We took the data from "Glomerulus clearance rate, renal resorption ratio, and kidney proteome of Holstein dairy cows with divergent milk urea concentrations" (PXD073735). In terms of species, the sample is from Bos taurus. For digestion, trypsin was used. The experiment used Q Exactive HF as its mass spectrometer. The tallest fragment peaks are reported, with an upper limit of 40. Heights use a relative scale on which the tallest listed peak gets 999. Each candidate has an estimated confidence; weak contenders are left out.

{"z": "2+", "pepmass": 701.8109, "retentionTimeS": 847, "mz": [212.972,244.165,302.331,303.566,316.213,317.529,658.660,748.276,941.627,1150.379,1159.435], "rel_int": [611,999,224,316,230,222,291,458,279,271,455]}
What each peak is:
244.165 → y2
1159.435 → b9
Putative peptide: MC[Propionamide]SYC[Propionamide]LQTSPK (60%); or something else (40%)
Precursor neutral mass: 1401.607 Da